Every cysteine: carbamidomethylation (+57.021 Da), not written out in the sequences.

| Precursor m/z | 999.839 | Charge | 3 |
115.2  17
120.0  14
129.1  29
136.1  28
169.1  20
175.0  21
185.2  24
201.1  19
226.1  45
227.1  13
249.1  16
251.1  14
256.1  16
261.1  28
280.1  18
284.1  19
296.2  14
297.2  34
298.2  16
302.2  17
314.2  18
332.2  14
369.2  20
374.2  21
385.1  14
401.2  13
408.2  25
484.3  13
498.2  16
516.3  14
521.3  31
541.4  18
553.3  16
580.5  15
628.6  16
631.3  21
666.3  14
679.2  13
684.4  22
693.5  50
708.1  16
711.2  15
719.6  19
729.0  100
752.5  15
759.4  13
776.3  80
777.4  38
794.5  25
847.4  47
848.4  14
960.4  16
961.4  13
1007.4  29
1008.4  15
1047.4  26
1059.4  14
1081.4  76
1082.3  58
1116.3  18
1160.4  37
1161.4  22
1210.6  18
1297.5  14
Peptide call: M[Oxidation]TLLRPESDTPQAMLSYSLAPSALFNK (confidence 0.99)
Chemical formula: C132H213N33O42S2 | Calculated mass: 2996.4987 Da | Explained intensity: 44% | Backbone bonds with an ion: 16 of 26 | From protein: Uncharacterized protein (SPN3US_0099, G5DEJ2) | Position in protein: 171-197 | Organism: Salmonella phage
Peak annotations:
120.0: imm F
136.1: imm Y
249.1: b2+
261.1: y2+
297.2: y5++
408.2: y3+
521.3: y4+
631.3: b5+
679.2: y6+
693.5: b12++
729.0: b13++
776.3: y7+
777.4: y7+ iso1
794.5: b14++
847.4: y8+
848.4: y8+ iso1
960.4: y9+
1047.4: y10+
1059.4: b9+
1160.4: b10+ or b21++
1210.6: y11+

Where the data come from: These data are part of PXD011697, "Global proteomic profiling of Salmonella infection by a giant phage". The material is from Salmonella phage SPN3US. Conditions of this sample: material: cells; medium: M9CA medium with glucose. The protein sample was treated with trypsin for digestion. Acquisition instrument: Orbitrap Fusion Lumos. The fragment scans are low resolution (about ±0.5 m/z).